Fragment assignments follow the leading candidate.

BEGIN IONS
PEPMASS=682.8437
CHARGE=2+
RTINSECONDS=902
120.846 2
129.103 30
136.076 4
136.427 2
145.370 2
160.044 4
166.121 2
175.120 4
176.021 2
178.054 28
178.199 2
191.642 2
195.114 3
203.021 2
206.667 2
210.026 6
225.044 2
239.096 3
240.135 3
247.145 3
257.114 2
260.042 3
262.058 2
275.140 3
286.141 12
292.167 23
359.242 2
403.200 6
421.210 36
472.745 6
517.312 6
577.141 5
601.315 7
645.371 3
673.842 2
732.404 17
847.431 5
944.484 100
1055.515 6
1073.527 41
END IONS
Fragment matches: {"136.08": "immonium Y", "175.12": "y1", "275.14": "b2-NH3", "292.17": "b2", "359.24": "y3", "403.20": "b3-H2O", "421.21": "b3", "472.75": "y9^2", "517.31": "y5", "601.32": "y11^2", "645.37": "y6", "673.84": "p-H2O^2", "732.40": "y7", "847.43": "y8", "944.48": "y9", "1055.52": "y10-H2O", "1073.53": "y10"}
Candidate: YKEPDSQSAAIR (confident, 99%)
Modified residues: none | Calculated mass: 1363.6732 Da | Error: -0.3 ppm | Bonds covered: 9 of 11 | Termini: one end was not made by the enzyme

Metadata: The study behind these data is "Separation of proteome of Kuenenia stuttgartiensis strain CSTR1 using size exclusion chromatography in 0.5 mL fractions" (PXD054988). The sample analysed here came from Candidatus Kuenenia stuttgartensis. Cell extract of the anammox bacterium Kuenenia stuttgartiensis strain CSTR1 was separated by size exclusion chromatography into 0.5 mL fractions. Each fraction and the crude extract were analysed by shotgun proteomics to map protein elution profiles. Recorded for this sample: run type: fraction series; strain: CSTR1; material: cell extract; extract: size exclusion fraction F3 (0.5 mL); fraction: F3. Digested with trypsin. Run on Orbitrap Fusion, fragmented with HCD.